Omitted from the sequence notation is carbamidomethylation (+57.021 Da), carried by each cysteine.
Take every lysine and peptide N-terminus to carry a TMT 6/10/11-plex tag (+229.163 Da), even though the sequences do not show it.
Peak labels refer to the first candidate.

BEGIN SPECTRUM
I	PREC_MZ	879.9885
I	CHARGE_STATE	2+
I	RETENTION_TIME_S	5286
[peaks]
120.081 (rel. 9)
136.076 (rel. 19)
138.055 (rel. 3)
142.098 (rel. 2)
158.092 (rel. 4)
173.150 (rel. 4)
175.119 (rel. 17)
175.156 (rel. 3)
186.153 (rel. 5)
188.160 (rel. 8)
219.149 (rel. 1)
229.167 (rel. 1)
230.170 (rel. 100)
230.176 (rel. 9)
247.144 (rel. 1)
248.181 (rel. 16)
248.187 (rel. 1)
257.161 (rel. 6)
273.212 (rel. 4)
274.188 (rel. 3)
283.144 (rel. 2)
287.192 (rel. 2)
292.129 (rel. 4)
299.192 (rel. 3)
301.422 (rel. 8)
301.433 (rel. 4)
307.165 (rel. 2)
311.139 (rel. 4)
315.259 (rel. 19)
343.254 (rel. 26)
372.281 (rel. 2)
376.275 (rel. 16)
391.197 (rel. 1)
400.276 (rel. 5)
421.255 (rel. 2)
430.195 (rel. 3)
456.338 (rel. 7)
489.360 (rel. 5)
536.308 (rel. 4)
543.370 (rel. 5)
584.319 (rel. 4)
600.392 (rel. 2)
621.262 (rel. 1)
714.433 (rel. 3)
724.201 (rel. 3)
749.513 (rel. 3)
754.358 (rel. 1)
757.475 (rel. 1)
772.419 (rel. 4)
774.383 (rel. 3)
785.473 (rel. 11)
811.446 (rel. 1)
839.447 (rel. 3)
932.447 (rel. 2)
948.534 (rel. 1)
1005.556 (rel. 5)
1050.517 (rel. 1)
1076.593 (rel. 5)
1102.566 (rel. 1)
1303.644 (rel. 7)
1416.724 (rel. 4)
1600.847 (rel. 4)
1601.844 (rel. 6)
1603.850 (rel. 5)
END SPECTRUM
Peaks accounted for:
m/z 120.081: F immonium
m/z 136.076: Y immonium
m/z 158.092: y1-NH3
m/z 175.119: y1
m/z 230.170: intact tag
m/z 257.161: y2-NH3
m/z 274.188: y2
m/z 292.129: GAY internal
m/z 315.259: a1
m/z 343.254: b1
m/z 391.197: YGAV internal
m/z 421.255: y3
m/z 456.338: b2
m/z 543.370: b3
m/z 584.319: y4
m/z 714.433: b5
m/z 757.475: a6
m/z 785.473: b6
m/z 811.446: y7
m/z 948.534: b7
m/z 1005.556: b8
m/z 1076.593: b9
m/z 1102.566: y10
m/z 1303.644: y12
m/z 1416.724: y13
Peptide call: LISNGAYGAVYFVR - 99%
Modifications: only the fixed ones | Elemental formula: C80[13C]4H128N19[15N]O21 | Theoretical neutral mass: 1757.9667 Da | Error: -2.4 ppm | Intensity explained: 62% | Protein: Microtubule-associated serine/threonine-protein kinase 4 (Mast4, Q811L6) | Location: 573-586 | Precursor neutral mass: 1757.962 Da | Stretches of unproven order: none

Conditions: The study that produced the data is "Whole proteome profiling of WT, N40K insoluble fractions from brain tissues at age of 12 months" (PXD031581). The sample was obtained from Mus musculus. Sample conditions: run type: fraction series; material: hippocampus; time: 12 months of age; extract: RIPA-insoluble fraction (8 M urea, 2% SDS); tmt mix: wild type and N40K transgenic; fraction: 30. Peptides were produced with trypsin as the protease. How were the spectra acquired? On Q Exactive HF, using HCD.